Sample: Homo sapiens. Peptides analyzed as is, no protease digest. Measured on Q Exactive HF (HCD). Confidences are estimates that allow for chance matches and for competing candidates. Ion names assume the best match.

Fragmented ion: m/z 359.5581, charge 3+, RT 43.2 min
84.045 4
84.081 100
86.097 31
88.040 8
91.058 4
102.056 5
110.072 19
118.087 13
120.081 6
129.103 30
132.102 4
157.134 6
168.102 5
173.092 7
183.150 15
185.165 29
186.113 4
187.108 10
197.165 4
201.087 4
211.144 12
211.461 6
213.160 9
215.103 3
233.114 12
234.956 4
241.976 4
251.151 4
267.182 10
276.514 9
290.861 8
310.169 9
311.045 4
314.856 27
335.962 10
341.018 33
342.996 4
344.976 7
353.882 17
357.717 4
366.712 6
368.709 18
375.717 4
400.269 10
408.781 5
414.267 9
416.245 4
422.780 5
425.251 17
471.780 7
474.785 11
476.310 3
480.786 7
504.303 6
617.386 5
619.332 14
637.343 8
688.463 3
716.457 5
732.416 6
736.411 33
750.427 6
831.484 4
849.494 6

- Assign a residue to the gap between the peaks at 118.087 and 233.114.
  They sit 115.027 apart, and that matches aspartate (D) (residue mass 115.027).

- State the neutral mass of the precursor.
  By the relation M = (m/z − 1.00728) × 3, M is 1075.652 Da.

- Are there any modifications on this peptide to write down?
  The answer is no.

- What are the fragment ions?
  118.09 [y1 +V]; 233.11 [y2 +D]; 736.41 [y6]; 368.71 [y6++]; 849.49 [y7 +L]; 425.25 [y7++]; 474.79 [y8++ +V]; 422.78 [b7++]; 215.10 [y2-H2O]; 831.48 [y7-H2O]; 416.25 [y7-H2O++]; 211.14 [b2-NH3]; 414.27 [b7-NH3++]; 471.78 [b8-NH3++]; 353.88 [parent-NH3+++]; 504.30 [int(PRIH)]; 619.33 [int(PRIHD)]; 84.08 [K-NH3 immonium]; 86.10 [L/I immonium]; 88.04 [D immonium]; 110.07 [H immonium]

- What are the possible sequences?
  #1 KVLPRIHDV	99%

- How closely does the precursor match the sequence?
  The deviation from the calculated m/z of 359.5573 is +2.1 ppm.

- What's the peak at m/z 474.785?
  m/z 474.785 is labelled y8++, which refers to the last 8 residues (VLPRIHDV), charge 2+.

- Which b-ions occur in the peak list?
  b7.